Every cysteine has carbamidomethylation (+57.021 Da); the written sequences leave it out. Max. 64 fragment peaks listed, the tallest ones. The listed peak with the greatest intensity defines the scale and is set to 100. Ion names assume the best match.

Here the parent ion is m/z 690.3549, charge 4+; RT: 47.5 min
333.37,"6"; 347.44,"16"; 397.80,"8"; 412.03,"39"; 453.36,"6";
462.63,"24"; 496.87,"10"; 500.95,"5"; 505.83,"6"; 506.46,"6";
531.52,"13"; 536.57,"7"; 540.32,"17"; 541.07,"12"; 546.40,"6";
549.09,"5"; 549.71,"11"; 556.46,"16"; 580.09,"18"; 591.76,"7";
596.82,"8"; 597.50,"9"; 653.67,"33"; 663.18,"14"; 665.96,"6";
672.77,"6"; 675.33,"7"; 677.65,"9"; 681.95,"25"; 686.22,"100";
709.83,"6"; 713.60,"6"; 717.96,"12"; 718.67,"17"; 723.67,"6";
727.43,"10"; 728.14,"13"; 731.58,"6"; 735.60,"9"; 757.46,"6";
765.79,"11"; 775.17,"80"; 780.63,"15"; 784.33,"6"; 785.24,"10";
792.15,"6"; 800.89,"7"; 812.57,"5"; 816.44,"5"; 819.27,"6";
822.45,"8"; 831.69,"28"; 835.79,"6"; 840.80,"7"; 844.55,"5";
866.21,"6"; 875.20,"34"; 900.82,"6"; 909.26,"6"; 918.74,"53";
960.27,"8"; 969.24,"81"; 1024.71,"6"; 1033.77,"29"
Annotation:
  580.09 y12++
  653.67 y13++
  717.96 y14++
  775.17 y15++
  831.69 y16++
  875.20 y17++
  918.74 y18++
  969.24 y19++
  1033.77 y20++
  556.46 b5
  347.44 b6++
  822.45 b7
  412.03 b7++
  462.63 b8++
  727.43 b13++
  800.89 b14++
  675.33 b6-H2O
  686.22 parent-H2O++++
Proposed peptide: RLTGQHETSSINEFSAGVANRGASIR - 99%
Mods: none
Bonds covered: 10 of 25
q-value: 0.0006
Source protein: Glutamine synthetase (LOC110087437, A0A6J0UVP6)
Protein positions: 299-324
Species: Pogona vitticeps
Precursor neutral mass: 2757.390 Da
Order not shown by the fragments: R1-Q5, S15-R26

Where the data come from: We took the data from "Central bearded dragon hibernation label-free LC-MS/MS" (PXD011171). The sample material stems from Pogona vitticeps. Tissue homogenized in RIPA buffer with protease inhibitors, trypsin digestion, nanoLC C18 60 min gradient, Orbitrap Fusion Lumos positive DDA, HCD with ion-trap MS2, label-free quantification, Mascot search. Proteolysis was carried out with trypsin. Mass spectrometer used: Orbitrap Fusion Lumos. Fragments were measured at unit resolution, so match them within 0.5 m/z.